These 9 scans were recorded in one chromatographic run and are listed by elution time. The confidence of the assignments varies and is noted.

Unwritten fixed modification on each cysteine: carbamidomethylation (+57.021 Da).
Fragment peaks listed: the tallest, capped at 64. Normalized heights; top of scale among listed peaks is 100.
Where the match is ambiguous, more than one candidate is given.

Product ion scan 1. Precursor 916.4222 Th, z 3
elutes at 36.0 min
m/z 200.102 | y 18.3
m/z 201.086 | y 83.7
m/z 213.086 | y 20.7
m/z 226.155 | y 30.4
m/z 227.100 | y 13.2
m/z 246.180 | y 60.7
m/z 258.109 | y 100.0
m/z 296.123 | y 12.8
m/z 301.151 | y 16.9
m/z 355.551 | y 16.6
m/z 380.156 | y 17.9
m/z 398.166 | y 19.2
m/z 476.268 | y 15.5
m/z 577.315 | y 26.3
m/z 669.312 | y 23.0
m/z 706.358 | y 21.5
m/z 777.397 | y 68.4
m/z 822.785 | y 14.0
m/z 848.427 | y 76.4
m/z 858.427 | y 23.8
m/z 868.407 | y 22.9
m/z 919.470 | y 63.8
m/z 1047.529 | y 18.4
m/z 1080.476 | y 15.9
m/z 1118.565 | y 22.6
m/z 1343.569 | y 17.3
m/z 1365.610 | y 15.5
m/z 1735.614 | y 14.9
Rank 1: AEGAGTEEEGTPKENEAQAAAETTEVK
Confidence: fairly confident, 90%
What each peak is:
m/z 200.102 | y 18.3 | assignment int(AQ)
m/z 201.086 | y 83.7 | assignment b2
m/z 213.086 | y 20.7 | assignment ?
m/z 226.155 | y 30.4 | assignment int(PK)
m/z 227.100 | y 13.2 | assignment ?
m/z 246.180 | y 60.7 | assignment y2
m/z 258.109 | y 100.0 | assignment b3
m/z 296.123 | y 12.8 | assignment ?
m/z 301.151 | y 16.9 | assignment ?
m/z 355.551 | y 16.6 | assignment ?
m/z 380.156 | y 17.9 | assignment ?
m/z 398.166 | y 19.2 | assignment ?
m/z 476.268 | y 15.5 | assignment y4
m/z 577.315 | y 26.3 | assignment y5
m/z 669.312 | y 23.0 | assignment ?
m/z 706.358 | y 21.5 | assignment y6
m/z 777.397 | y 68.4 | assignment y7
m/z 822.785 | y 14.0 | assignment ?
m/z 848.427 | y 76.4 | assignment y8
m/z 858.427 | y 23.8 | assignment y16^2
m/z 868.407 | y 22.9 | assignment ?
m/z 919.470 | y 63.8 | assignment y9
m/z 1047.529 | y 18.4 | assignment y10
m/z 1080.476 | y 15.9 | assignment ?
m/z 1118.565 | y 22.6 | assignment y11
m/z 1343.569 | y 17.3 | assignment ?
m/z 1365.610 | y 15.5 | assignment ?
m/z 1735.614 | y 14.9 | assignment ?

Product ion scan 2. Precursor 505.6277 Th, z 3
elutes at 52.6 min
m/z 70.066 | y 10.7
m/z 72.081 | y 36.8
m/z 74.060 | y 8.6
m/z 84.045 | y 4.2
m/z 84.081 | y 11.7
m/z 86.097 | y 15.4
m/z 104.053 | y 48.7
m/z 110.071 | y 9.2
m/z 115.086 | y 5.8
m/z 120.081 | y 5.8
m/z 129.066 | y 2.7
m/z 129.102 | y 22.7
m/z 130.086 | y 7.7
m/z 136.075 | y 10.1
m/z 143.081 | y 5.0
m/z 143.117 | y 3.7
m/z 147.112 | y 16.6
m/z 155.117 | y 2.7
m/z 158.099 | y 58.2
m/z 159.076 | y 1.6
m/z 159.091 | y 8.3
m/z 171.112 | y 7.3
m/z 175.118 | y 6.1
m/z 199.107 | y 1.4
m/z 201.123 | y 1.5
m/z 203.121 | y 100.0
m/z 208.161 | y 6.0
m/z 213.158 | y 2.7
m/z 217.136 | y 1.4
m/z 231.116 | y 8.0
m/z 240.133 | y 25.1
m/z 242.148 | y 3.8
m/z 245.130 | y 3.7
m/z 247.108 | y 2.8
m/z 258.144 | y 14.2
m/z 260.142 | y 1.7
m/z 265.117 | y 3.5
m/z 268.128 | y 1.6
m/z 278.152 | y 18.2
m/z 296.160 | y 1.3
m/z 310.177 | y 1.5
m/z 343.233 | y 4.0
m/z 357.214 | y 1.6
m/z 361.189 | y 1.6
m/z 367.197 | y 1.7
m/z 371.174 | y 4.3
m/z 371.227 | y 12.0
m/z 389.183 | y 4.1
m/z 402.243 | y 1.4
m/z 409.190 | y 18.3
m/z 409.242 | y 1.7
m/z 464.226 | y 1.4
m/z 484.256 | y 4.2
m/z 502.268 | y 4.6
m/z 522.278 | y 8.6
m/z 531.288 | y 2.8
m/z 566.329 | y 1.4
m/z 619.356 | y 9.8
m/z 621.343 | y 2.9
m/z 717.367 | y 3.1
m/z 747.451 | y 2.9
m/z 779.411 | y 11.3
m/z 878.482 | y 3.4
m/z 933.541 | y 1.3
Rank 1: AAVAAPTSVKPIFSR
Confidence: confident, 99%
What each peak is:
m/z 70.066 | y 10.7 | assignment Imm-P
m/z 72.081 | y 36.8 | assignment Imm-V
m/z 74.060 | y 8.6 | assignment Imm-T
m/z 84.045 | y 4.2 | assignment ?
m/z 84.081 | y 11.7 | assignment Imm-K-NH3
m/z 86.097 | y 15.4 | assignment Imm-L/I
m/z 104.053 | y 48.7 | assignment ?
m/z 110.071 | y 9.2 | assignment ?
m/z 115.086 | y 5.8 | assignment a2
m/z 120.081 | y 5.8 | assignment Imm-F
m/z 129.066 | y 2.7 | assignment ?
m/z 129.102 | y 22.7 | assignment ?
m/z 130.086 | y 7.7 | assignment ?
m/z 136.075 | y 10.1 | assignment ?
m/z 143.081 | y 5.0 | assignment b2
m/z 143.117 | y 3.7 | assignment ?
m/z 147.112 | y 16.6 | assignment ?
m/z 155.117 | y 2.7 | assignment ?
m/z 158.099 | y 58.2 | assignment ?
m/z 159.076 | y 1.6 | assignment ?
m/z 159.091 | y 8.3 | assignment ?
m/z 171.112 | y 7.3 | assignment ?
m/z 175.118 | y 6.1 | assignment y1
m/z 199.107 | y 1.4 | assignment ?
m/z 201.123 | y 1.5 | assignment ?
m/z 203.121 | y 100.0 | assignment ?
m/z 208.161 | y 6.0 | assignment ?
m/z 213.158 | y 2.7 | assignment ?
m/z 217.136 | y 1.4 | assignment ?
m/z 231.116 | y 8.0 | assignment ?
m/z 240.133 | y 25.1 | assignment ?
m/z 242.148 | y 3.8 | assignment b3
m/z 245.130 | y 3.7 | assignment ?
m/z 247.108 | y 2.8 | assignment ?
m/z 258.144 | y 14.2 | assignment ?
m/z 260.142 | y 1.7 | assignment ?
m/z 265.117 | y 3.5 | assignment ?
m/z 268.128 | y 1.6 | assignment ?
m/z 278.152 | y 18.2 | assignment ?
m/z 296.160 | y 1.3 | assignment ?
m/z 310.177 | y 1.5 | assignment y5^2
m/z 343.233 | y 4.0 | assignment ?
m/z 357.214 | y 1.6 | assignment ?
m/z 361.189 | y 1.6 | assignment ?
m/z 367.197 | y 1.7 | assignment ?
m/z 371.174 | y 4.3 | assignment ?
m/z 371.227 | y 12.0 | assignment ?
m/z 389.183 | y 4.1 | assignment ?
m/z 402.243 | y 1.4 | assignment ?
m/z 409.190 | y 18.3 | assignment ?
m/z 409.242 | y 1.7 | assignment ?
m/z 464.226 | y 1.4 | assignment ?
m/z 484.256 | y 4.2 | assignment ?
m/z 502.268 | y 4.6 | assignment ?
m/z 522.278 | y 8.6 | assignment ?
m/z 531.288 | y 2.8 | assignment ?
m/z 566.329 | y 1.4 | assignment y10^2
m/z 619.356 | y 9.8 | assignment y5
m/z 621.343 | y 2.9 | assignment ?
m/z 717.367 | y 3.1 | assignment ?
m/z 747.451 | y 2.9 | assignment y6
m/z 779.411 | y 11.3 | assignment ?
m/z 878.482 | y 3.4 | assignment ?
m/z 933.541 | y 1.3 | assignment y8

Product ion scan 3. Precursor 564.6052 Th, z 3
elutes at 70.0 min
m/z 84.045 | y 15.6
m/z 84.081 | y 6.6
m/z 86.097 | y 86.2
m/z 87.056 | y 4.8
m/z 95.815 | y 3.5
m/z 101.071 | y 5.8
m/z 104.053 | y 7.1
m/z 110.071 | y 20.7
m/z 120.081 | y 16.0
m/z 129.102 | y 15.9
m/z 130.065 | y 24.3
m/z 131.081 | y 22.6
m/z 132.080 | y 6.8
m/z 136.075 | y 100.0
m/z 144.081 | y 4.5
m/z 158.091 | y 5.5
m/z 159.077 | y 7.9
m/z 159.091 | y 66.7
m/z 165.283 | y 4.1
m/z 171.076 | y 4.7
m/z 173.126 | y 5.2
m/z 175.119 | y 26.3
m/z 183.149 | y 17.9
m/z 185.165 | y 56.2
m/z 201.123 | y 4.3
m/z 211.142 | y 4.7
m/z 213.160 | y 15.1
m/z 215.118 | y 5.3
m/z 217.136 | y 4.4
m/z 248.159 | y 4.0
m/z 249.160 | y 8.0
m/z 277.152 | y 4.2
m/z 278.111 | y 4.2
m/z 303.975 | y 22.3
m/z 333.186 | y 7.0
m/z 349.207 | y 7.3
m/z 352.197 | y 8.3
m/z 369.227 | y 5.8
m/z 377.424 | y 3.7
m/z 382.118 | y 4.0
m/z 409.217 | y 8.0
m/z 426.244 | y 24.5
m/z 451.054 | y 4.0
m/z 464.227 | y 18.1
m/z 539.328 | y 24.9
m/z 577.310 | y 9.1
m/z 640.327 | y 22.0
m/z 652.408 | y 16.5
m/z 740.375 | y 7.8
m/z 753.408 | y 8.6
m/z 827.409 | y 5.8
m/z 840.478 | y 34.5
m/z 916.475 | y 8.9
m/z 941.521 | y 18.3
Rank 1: SAYGGLQTSSYLMSAR
Confidence: fairly confident, 90%
What each peak is:
m/z 84.045 | y 15.6 | assignment Imm-Q-NH3
m/z 84.081 | y 6.6 | assignment ?
m/z 86.097 | y 86.2 | assignment Imm-L/I
m/z 87.056 | y 4.8 | assignment ?
m/z 95.815 | y 3.5 | assignment ?
m/z 101.071 | y 5.8 | assignment Imm-Q
m/z 104.053 | y 7.1 | assignment Imm-M
m/z 110.071 | y 20.7 | assignment ?
m/z 120.081 | y 16.0 | assignment ?
m/z 129.102 | y 15.9 | assignment ?
m/z 130.065 | y 24.3 | assignment ?
m/z 131.081 | y 22.6 | assignment a2
m/z 132.080 | y 6.8 | assignment ?
m/z 136.075 | y 100.0 | assignment Imm-Y
m/z 144.081 | y 4.5 | assignment ?
m/z 158.091 | y 5.5 | assignment y1-NH3
m/z 159.077 | y 7.9 | assignment b2
m/z 159.091 | y 66.7 | assignment ?
m/z 165.283 | y 4.1 | assignment ?
m/z 171.076 | y 4.7 | assignment ?
m/z 173.126 | y 5.2 | assignment ?
m/z 175.119 | y 26.3 | assignment y1
m/z 183.149 | y 17.9 | assignment ?
m/z 185.165 | y 56.2 | assignment ?
m/z 201.123 | y 4.3 | assignment ?
m/z 211.142 | y 4.7 | assignment ?
m/z 213.160 | y 15.1 | assignment ?
m/z 215.118 | y 5.3 | assignment ?
m/z 217.136 | y 4.4 | assignment ?
m/z 248.159 | y 4.0 | assignment ?
m/z 249.160 | y 8.0 | assignment ?
m/z 277.152 | y 4.2 | assignment ?
m/z 278.111 | y 4.2 | assignment int(YGG)
m/z 303.975 | y 22.3 | assignment ?
m/z 333.186 | y 7.0 | assignment y3
m/z 349.207 | y 7.3 | assignment ?
m/z 352.197 | y 8.3 | assignment ?
m/z 369.227 | y 5.8 | assignment ?
m/z 377.424 | y 3.7 | assignment ?
m/z 382.118 | y 4.0 | assignment ?
m/z 409.217 | y 8.0 | assignment ?
m/z 426.244 | y 24.5 | assignment ?
m/z 451.054 | y 4.0 | assignment ?
m/z 464.227 | y 18.1 | assignment y4
m/z 539.328 | y 24.9 | assignment ?
m/z 577.310 | y 9.1 | assignment y5
m/z 640.327 | y 22.0 | assignment ?
m/z 652.408 | y 16.5 | assignment ?
m/z 740.375 | y 7.8 | assignment y6
m/z 753.408 | y 8.6 | assignment ?
m/z 827.409 | y 5.8 | assignment y7
m/z 840.478 | y 34.5 | assignment ?
m/z 916.475 | y 8.9 | assignment ?
m/z 941.521 | y 18.3 | assignment ?

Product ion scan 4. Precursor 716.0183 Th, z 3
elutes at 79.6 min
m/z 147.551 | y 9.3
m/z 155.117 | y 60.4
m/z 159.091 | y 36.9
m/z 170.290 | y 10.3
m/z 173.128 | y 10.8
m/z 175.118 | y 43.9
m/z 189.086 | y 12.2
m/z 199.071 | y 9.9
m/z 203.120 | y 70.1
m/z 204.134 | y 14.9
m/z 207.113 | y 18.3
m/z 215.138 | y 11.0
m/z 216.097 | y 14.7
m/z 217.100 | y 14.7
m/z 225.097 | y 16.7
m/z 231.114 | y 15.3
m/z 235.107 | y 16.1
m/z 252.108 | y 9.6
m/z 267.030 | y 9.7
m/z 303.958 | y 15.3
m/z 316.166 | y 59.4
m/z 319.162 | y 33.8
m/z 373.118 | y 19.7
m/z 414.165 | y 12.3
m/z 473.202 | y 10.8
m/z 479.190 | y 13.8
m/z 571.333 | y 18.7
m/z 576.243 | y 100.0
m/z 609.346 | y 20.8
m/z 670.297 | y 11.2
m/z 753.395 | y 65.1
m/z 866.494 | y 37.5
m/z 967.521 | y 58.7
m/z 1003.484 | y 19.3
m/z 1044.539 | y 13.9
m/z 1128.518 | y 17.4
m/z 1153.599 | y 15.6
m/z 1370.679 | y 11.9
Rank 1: FSVVSTQDEWTLGSPHSLR
Confidence: fairly confident, 90%
What each peak is:
m/z 147.551 | y 9.3 | assignment ?
m/z 155.117 | y 60.4 | assignment ?
m/z 159.091 | y 36.9 | assignment Imm-W
m/z 170.290 | y 10.3 | assignment ?
m/z 173.128 | y 10.8 | assignment ?
m/z 175.118 | y 43.9 | assignment y1
m/z 189.086 | y 12.2 | assignment int(ST)
m/z 199.071 | y 9.9 | assignment ?
m/z 203.120 | y 70.1 | assignment ?
m/z 204.134 | y 14.9 | assignment ?
m/z 207.113 | y 18.3 | assignment a2
m/z 215.138 | y 11.0 | assignment int(TL)
m/z 216.097 | y 14.7 | assignment ?
m/z 217.100 | y 14.7 | assignment b2-H2O
m/z 225.097 | y 16.7 | assignment int(HS)
m/z 231.114 | y 15.3 | assignment ?
m/z 235.107 | y 16.1 | assignment b2
m/z 252.108 | y 9.6 | assignment ?
m/z 267.030 | y 9.7 | assignment ?
m/z 303.958 | y 15.3 | assignment ?
m/z 316.166 | y 59.4 | assignment b3-H2O
m/z 319.162 | y 33.8 | assignment ?
m/z 373.118 | y 19.7 | assignment ?
m/z 414.165 | y 12.3 | assignment ?
m/z 473.202 | y 10.8 | assignment ?
m/z 479.190 | y 13.8 | assignment ?
m/z 571.333 | y 18.7 | assignment ?
m/z 576.243 | y 100.0 | assignment ?
m/z 609.346 | y 20.8 | assignment y5
m/z 670.297 | y 11.2 | assignment ?
m/z 753.395 | y 65.1 | assignment y7
m/z 866.494 | y 37.5 | assignment y8
m/z 967.521 | y 58.7 | assignment y9
m/z 1003.484 | y 19.3 | assignment ?
m/z 1044.539 | y 13.9 | assignment ?
m/z 1128.518 | y 17.4 | assignment ?
m/z 1153.599 | y 15.6 | assignment y10
m/z 1370.679 | y 11.9 | assignment ?

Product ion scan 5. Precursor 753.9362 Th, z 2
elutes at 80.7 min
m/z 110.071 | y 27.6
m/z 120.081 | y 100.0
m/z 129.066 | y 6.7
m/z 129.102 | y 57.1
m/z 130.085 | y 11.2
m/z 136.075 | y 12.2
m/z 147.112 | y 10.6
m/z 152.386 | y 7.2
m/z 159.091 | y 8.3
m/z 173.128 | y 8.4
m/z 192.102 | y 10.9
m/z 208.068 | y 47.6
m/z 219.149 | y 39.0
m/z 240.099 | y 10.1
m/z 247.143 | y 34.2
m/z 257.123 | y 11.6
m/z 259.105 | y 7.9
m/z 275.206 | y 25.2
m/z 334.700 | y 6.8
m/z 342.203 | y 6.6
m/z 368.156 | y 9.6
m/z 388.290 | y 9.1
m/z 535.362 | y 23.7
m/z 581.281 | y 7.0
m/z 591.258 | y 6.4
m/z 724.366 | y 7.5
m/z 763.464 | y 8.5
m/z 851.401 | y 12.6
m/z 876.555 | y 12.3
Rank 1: VFQQQLEVFLKK
Confidence: confident, 99%
What each peak is:
m/z 110.071 | y 27.6 | assignment ?
m/z 120.081 | y 100.0 | assignment Imm-F
m/z 129.066 | y 6.7 | assignment ?
m/z 129.102 | y 57.1 | assignment y1-H2O
m/z 130.085 | y 11.2 | assignment y1-NH3
m/z 136.075 | y 12.2 | assignment ?
m/z 147.112 | y 10.6 | assignment y1
m/z 152.386 | y 7.2 | assignment ?
m/z 159.091 | y 8.3 | assignment ?
m/z 173.128 | y 8.4 | assignment ?
m/z 192.102 | y 10.9 | assignment ?
m/z 208.068 | y 47.6 | assignment ?
m/z 219.149 | y 39.0 | assignment a2
m/z 240.099 | y 10.1 | assignment ?
m/z 247.143 | y 34.2 | assignment b2
m/z 257.123 | y 11.6 | assignment int(QQ)
m/z 259.105 | y 7.9 | assignment ?
m/z 275.206 | y 25.2 | assignment y2
m/z 334.700 | y 6.8 | assignment ?
m/z 342.203 | y 6.6 | assignment int(LEV)
m/z 368.156 | y 9.6 | assignment ?
m/z 388.290 | y 9.1 | assignment y3
m/z 535.362 | y 23.7 | assignment y4
m/z 581.281 | y 7.0 | assignment ?
m/z 591.258 | y 6.4 | assignment ?
m/z 724.366 | y 7.5 | assignment ?
m/z 763.464 | y 8.5 | assignment y6
m/z 851.401 | y 12.6 | assignment ?
m/z 876.555 | y 12.3 | assignment y7

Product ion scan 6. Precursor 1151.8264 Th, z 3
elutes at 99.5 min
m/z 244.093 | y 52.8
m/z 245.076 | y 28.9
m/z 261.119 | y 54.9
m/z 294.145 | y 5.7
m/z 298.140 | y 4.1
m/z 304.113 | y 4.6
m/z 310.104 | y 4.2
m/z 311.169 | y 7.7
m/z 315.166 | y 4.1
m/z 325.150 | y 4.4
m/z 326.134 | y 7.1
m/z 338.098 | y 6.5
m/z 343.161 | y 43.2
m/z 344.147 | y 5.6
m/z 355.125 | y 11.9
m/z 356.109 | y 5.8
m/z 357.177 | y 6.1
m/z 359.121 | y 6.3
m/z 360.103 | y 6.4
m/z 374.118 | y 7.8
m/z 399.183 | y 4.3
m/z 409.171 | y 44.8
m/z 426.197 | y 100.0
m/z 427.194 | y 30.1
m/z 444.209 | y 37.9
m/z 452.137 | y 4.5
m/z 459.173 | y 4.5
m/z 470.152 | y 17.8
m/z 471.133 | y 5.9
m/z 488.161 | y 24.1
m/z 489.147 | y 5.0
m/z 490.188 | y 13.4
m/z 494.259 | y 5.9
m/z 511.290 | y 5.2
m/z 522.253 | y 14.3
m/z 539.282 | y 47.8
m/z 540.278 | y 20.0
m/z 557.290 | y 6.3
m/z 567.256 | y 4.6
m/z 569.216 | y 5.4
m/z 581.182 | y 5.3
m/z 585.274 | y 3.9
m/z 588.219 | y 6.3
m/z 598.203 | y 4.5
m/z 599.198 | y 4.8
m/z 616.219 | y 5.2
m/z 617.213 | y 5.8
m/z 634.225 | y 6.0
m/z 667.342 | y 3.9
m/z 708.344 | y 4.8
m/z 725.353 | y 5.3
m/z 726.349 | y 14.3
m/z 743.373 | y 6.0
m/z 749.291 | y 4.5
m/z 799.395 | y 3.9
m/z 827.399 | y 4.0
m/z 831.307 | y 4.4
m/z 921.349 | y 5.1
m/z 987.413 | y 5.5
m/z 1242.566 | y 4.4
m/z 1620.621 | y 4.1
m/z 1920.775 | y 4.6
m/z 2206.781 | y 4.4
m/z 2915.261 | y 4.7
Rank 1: unidentified

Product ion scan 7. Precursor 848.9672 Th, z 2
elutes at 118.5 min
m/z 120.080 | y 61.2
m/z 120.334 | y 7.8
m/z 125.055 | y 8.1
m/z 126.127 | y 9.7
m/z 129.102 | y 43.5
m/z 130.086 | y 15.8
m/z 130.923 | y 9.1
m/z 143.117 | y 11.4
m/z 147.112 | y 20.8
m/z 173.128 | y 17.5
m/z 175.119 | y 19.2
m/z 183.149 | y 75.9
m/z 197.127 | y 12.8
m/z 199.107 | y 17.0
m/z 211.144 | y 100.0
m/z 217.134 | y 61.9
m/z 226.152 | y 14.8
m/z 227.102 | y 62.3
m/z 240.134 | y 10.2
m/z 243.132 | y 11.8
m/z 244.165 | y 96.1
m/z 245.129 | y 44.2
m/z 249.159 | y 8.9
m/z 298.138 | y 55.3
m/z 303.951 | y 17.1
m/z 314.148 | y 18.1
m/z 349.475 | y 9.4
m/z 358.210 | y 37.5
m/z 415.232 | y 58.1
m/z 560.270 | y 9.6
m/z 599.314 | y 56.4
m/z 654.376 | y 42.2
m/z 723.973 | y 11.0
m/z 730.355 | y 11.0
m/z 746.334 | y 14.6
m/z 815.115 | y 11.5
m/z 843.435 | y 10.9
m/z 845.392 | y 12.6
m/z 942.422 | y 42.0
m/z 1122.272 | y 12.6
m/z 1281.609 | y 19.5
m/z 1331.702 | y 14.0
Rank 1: unknown

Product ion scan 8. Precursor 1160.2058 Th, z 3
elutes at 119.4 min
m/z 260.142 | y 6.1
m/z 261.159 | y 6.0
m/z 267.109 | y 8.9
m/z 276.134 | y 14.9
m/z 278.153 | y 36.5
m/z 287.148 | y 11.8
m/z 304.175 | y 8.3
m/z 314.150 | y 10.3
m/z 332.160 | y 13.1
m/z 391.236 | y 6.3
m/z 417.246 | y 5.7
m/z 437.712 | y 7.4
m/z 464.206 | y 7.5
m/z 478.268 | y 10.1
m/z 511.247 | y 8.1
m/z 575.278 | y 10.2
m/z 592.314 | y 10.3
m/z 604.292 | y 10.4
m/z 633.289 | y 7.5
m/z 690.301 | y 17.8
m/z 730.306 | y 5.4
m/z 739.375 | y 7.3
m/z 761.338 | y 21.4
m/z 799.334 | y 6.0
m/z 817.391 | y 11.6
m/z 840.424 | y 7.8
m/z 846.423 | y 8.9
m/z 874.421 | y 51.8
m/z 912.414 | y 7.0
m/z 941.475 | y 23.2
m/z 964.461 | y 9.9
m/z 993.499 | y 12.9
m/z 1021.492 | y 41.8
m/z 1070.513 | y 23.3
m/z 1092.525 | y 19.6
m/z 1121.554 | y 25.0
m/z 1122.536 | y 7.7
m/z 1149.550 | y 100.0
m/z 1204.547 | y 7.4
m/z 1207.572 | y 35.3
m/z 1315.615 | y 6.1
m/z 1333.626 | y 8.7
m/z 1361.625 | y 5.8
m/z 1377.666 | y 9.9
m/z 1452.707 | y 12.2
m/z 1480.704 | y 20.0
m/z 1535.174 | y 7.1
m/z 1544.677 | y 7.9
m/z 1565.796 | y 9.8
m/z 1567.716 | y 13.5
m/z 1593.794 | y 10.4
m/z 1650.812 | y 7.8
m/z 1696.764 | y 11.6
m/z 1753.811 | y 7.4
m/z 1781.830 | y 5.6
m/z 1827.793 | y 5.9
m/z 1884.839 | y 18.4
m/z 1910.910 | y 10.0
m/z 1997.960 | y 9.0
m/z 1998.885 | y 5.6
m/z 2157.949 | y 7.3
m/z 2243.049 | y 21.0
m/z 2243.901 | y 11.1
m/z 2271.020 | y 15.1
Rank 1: not identified

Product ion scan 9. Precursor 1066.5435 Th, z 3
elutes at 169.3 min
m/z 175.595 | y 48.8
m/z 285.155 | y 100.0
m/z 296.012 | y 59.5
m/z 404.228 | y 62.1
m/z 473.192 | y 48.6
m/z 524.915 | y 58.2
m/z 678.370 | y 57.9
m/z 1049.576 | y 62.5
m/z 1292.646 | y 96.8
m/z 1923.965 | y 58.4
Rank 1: QGVLEFVDITATSDTSKIQDYLQQLTGAR
Confidence: tentative, 60%
What each peak is:
m/z 175.595 | y 48.8 | assignment ?
m/z 285.155 | y 100.0 | assignment b3
m/z 296.012 | y 59.5 | assignment ?
m/z 404.228 | y 62.1 | assignment y4
m/z 473.192 | y 48.6 | assignment ?
m/z 524.915 | y 58.2 | assignment ?
m/z 678.370 | y 57.9 | assignment ?
m/z 1049.576 | y 62.5 | assignment y9
m/z 1292.646 | y 96.8 | assignment y11
m/z 1923.965 | y 58.4 | assignment y17

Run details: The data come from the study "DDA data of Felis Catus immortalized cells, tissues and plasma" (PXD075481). Taxonomy: Felis catus. Resource study building a PeptideAtlas of the domestic cat proteome from immortalized feline cell lines, several tissues and serum using DDA proteomics. Tissues come from a single healthy cat, acquired as technical replicate runs; the aim is identification coverage, not comparison between groups. Experimental condition: material: brain tissue; health: healthy. The protease used was trypsin. Fragmentation was carried out by HCD, with Q Exactive HF as the instrument.